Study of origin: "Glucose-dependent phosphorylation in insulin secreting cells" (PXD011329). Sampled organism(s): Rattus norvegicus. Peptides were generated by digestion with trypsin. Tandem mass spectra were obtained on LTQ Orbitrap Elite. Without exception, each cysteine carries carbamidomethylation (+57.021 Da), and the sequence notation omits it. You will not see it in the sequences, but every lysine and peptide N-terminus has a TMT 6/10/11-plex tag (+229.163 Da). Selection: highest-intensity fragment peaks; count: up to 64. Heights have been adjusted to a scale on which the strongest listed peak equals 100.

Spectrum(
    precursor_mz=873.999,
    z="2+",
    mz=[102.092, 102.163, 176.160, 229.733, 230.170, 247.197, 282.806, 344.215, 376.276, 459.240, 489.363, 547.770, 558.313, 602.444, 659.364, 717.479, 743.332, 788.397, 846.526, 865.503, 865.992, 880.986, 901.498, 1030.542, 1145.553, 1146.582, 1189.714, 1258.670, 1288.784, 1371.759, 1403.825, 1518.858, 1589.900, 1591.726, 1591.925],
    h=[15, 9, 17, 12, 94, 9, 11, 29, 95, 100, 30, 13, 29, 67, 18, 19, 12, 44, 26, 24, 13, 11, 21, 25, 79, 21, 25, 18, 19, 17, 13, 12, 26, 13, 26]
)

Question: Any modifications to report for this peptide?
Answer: Nope.

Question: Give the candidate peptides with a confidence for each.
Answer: NDVTELEDLIK
Confidence in the match: very high

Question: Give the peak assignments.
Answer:
230.170 → cleaved tag
344.215 → b1+
376.276 → y1+
459.240 → b2+
489.363 → y2+
558.313 → b3+
602.444 → y3+
659.364 → b4+
717.479 → y4+
788.397 → b5+
846.526 → y5+
865.503 → prec-NH3++
901.498 → b6+
1030.542 → b7+
1145.553 → b8+
1189.714 → y8+
1258.670 → b9+
1288.784 → y9+

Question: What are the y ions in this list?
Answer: y1, y2, y3, y4, y5, y8 and y9.

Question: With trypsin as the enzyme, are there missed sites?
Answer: None.

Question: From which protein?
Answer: Swi5-dependent recombination DNA repair protein 1 homolog (Sfr1, Q6TXG9), residues 188 to 198; number of other genes with the same peptide: 1.